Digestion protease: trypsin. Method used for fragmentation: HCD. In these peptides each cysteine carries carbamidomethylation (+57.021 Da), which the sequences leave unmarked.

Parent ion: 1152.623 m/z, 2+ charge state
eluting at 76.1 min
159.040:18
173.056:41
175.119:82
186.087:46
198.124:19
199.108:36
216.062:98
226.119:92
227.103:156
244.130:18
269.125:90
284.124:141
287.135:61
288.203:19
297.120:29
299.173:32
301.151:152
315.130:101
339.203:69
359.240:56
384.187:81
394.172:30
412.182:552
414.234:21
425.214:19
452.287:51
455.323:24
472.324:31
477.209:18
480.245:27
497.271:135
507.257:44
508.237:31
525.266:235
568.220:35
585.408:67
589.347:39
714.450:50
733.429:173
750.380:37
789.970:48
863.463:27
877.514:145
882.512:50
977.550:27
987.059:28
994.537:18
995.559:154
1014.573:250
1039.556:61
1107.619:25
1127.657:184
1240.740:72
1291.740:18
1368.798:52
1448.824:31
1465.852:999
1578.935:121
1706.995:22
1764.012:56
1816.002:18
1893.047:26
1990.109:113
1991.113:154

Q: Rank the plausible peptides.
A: (+43.01)-DGVPEGQLPQILHYELLAIR
ID confidence: confident, 99%
Alternative assignments: nothing close

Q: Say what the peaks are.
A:
ion	m/z
y12	1465.852
b4	412.182
y8	1014.573
internal PEGQL	525.266
y9	1127.657
y12++	733.429
internal PE	227.103
y17++	995.559
y17 13C	1991.113
y7	877.514
internal PEG	284.124
y13	1578.935
y17	1990.109
b3	315.130
b2	216.062
internal PQ	226.119
y1	175.119
a4	384.187
y10	1240.740
internal QLP	339.203
y5	585.408
a3	287.135
y3	359.240
y15	1764.012
y11	1368.798
internal LPQI	452.287
y6	714.450
y15++	882.512
y13++	789.970
internal GQ	186.087
internal PQILH	589.347
internal PE-CO	199.108
internal GQL	299.173
y4	472.324
y12-NH3	1448.824
b4-H2O	394.172
b3-H2O	297.120
y16	1893.047
y14	1706.995
internal PQ-CO	198.124
y2	288.203
b1	159.040

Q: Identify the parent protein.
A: Protein argonaute-1 (AGO1, Q9UL18), residues 667 to 686.